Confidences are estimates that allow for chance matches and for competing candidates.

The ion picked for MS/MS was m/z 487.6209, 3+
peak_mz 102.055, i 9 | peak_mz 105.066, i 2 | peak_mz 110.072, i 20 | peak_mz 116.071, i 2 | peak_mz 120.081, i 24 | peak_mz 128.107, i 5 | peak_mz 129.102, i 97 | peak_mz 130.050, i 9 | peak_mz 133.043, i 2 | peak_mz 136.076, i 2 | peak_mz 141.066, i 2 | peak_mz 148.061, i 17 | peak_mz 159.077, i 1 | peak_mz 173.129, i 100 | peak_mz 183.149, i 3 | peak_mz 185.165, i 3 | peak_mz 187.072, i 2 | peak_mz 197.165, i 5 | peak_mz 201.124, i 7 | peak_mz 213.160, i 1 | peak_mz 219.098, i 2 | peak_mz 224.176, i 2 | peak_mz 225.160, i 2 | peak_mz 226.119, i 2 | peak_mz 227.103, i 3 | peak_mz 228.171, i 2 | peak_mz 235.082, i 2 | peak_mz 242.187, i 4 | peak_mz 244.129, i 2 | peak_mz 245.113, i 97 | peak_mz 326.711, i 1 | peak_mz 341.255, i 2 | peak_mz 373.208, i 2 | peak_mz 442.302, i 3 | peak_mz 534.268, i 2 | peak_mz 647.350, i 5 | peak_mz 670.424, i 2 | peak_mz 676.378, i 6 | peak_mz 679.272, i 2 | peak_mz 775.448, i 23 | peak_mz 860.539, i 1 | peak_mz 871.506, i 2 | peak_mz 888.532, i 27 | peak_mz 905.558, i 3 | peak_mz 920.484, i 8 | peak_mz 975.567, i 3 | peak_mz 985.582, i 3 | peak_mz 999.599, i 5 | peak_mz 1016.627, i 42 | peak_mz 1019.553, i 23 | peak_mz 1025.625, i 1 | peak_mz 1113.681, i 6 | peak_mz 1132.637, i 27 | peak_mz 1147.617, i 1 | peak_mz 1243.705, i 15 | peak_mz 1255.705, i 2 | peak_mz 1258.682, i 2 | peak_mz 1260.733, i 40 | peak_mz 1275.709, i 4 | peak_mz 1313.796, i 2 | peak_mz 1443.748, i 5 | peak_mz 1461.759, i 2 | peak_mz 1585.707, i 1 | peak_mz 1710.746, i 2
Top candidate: SIKIVYRDLKPE (near certain)
Elemental formula: C67H113N17O19
Precursor error: +0.7 ppm
Matched intensity: 54%
From protein: Serine/threonine-protein kinase Sgk3 (SGK3, Q96BR1)
Location: 279-290
Species: Homo sapiens
Neutral mass: 1459.841 Da
Residues whose order the peaks leave open: S1-I2, Y6-R7
Fragment annotation:
* 148.061 = y1
* 245.113 = y2
* 373.208 = y3
* 920.484 = y7
* 1019.553 = y8
* 1132.637 = y9
* 1260.733 = y10
* 201.124 = b2
* 442.302 = b4
* 860.539 = b7
* 975.567 = b8
* 1313.796 = b11
* 130.050 = y1-H2O
* 227.103 = y2-H2O
* 1243.705 = y10-NH3
* 173.129 = a2
* 185.165 = internal-IV-CO
* 213.160 = internal-IV
* 242.187 = internal-IK
* 341.255 = internal-KIV
* 534.268 = internal-VYRD
* 102.055 = imm(E)
* 136.076 = imm(Y)

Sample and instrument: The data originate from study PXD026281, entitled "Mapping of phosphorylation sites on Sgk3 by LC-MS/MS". Origin (species): Homo sapiens. Recorded for this sample: strain: HEK 293T cells (expression host); material: purified recombinant Sgk3 protein; extract: GluC digest. Proteins were cut into peptides with Glu-C. Instrument | Q Exactive. Where isotope peaks gave a fragment's charge, it was converted to its singly charged m/z.